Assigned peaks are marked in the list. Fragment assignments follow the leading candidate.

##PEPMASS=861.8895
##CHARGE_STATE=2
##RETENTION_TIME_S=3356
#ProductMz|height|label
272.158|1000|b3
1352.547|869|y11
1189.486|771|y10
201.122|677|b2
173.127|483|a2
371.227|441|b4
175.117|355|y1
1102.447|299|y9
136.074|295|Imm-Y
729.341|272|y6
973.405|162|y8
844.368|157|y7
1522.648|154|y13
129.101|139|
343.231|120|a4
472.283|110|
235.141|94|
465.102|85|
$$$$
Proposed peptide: TVAVYSEQ[Deamidated]DTGQMHR
Probability: 0.99
Mods: deamidation on Q8
Elemental formula: C71H111N21O27S
Theoretical neutral mass: 1721.7679 Da

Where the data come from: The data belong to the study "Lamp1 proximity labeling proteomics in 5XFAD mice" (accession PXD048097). The sample originates from Mus musculus. Sample conditions: treatment: proximity labeling with Lamp1 bait. Protein cleavage by trypsin. Acquisition: HCD on Q Exactive.